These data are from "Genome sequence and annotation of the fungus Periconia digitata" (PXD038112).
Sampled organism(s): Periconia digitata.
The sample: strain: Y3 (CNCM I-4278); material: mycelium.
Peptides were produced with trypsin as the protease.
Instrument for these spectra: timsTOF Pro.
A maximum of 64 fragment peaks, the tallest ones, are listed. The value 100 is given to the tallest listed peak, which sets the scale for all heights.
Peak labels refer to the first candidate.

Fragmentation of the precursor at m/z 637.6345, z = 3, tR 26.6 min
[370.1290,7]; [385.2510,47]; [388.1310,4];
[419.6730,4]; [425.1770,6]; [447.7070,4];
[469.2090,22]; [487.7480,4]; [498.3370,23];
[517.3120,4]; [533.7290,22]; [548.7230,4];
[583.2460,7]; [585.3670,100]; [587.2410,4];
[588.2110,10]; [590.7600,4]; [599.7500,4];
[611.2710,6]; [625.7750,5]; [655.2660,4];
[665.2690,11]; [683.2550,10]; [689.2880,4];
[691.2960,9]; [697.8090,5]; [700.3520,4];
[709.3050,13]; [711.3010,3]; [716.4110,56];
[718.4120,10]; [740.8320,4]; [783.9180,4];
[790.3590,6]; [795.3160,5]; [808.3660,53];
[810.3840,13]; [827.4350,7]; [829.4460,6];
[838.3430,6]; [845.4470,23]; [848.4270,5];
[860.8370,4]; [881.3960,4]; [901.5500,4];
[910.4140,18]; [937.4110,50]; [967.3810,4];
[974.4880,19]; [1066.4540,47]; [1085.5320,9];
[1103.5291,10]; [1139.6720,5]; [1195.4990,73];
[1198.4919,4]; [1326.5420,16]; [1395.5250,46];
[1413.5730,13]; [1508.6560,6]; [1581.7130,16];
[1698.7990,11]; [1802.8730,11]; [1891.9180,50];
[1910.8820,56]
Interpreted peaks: 385.2510 y(3) | 498.3370 y(4) | 585.3670 y(5) | 716.4110 y(6) | 845.4470 y(7) | 974.4880 y(8) | 487.7480 y(8)++ | 1103.5291 y(9) | 709.3050 b(6) | 808.3660 b(7) | 937.4110 b(8) | 469.2090 b(8)++ | 1066.4540 b(9) | 533.7290 b(9)++ | 1195.4990 b(10) | 1326.5420 b(11) | 1413.5730 b(12) | 827.4350 y(7)-H2O | 1085.5320 y(9)-H2O | 691.2960 b(6)-H2O | 790.3590 b(7)-H2O | 1910.8820 parent | 388.1310 internal EEE | 587.2410 internal PC(+57.02)TVE
Peptide: VNHPC(+57.02)TVEEEMSIPLR, firm, 99%
Chemical formula: C80H131N23O27S2; Calculated monoisotopic mass: 1909.9026 Da; Precursor mass error: -11.0 ppm; Cleavages seen: 8 of 15; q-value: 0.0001; Protein match: NADH dehydrogenase [ubiquinone] flavoprotein 1, mitochondrial (PDIGIT_LOCUS3753, A0A9W4XJF3); Position in protein: 305-320